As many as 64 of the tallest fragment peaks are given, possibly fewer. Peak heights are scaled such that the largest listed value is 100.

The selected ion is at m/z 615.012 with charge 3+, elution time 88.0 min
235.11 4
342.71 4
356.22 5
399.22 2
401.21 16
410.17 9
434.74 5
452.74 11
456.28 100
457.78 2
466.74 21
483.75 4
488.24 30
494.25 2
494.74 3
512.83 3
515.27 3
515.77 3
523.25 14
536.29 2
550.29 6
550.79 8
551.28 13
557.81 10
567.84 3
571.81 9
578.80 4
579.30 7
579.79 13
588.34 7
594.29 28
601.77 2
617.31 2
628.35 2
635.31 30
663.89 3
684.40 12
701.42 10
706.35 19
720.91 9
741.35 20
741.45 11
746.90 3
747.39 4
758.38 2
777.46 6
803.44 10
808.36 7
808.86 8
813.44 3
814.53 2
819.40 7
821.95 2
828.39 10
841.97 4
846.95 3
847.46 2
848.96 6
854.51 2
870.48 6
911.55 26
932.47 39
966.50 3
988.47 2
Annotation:
y8 2+	456.28
b8	932.47
y8	911.55
b8 2+	466.74
y6	701.42
b10 2+	571.81
y5	588.34
b15 2+	848.96
internal ILE	356.22
b14 2+	813.44
b9 2+ iso1	515.77
b9 2+	515.27
y9 2+	512.83
y14 2+	821.95
b11 2+	628.35
Shortlist:
* ISN(+0.98)M(+15.99)KDLLPILEQIAK | 95%
Mods: deamidation on N3 and oxidation on M4
Theoretical neutral mass: 1842.0172 Da
Bonds covered: 8 of 15
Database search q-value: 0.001
Observed mass: 1842.014 Da
Stretches of unproven order: I1-S2, N3-L7, E12-I14

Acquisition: The proteins had been digested by trypsin. Setup: LTQ Orbitrap Velos, CID.